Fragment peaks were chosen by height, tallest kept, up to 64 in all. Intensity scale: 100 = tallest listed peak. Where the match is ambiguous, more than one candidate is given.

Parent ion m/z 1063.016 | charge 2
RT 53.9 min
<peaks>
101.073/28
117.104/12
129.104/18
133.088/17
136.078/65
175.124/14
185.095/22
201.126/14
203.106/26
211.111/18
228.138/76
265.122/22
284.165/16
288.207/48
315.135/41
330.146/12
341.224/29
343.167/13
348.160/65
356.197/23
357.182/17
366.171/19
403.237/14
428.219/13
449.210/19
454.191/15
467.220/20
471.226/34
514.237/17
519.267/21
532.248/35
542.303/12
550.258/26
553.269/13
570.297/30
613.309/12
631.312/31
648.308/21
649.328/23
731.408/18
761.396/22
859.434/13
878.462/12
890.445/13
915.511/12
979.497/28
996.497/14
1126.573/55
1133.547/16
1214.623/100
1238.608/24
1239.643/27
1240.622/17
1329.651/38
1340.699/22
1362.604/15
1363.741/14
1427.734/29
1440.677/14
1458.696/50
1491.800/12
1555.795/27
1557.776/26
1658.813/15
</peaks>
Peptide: TTYTTVEDPNLELEYHSL 99%
Modified residues: none; Elemental formula: C94H141N21O35; Calculated mass: 2123.9899 Da; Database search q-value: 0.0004; Protein: DUF2129 domain-containing protein (ylbG, A0A1D2LWF4); Position in protein: 75-92; Observed mass: 2124.017 Da; Order taken from the database: P9-L11, H16-L18
Ion assignments:
356.197 y3
519.267 y4
648.308 y5
761.396 y6
890.445 y7
1214.623 y10
1329.651 y11
1458.696 y12
1557.776 y13
1658.813 y14
203.106 b2
366.171 b3
467.220 b4
201.126 y2-H2O
1440.677 y12-H2O
185.095 b2-H2O
348.160 b3-H2O
449.210 b4-H2O
550.258 b5-H2O
649.328 b6-H2O
357.182 NLE internal
136.078 Imm-Y

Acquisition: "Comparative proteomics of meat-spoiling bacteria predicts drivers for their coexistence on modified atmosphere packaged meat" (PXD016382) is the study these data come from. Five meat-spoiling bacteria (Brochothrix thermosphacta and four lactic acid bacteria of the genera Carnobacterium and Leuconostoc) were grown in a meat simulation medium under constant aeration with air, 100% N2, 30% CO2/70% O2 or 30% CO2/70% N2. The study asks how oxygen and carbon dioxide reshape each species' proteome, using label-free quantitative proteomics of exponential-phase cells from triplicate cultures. Sample details: material: bacterial cells; medium: meat simulation medium; time: exponential growth phase. The peptides result from digestion with trypsin. The peptide ions were fragmented by HCD; the mass spectrometer was Q Exactive HF-X.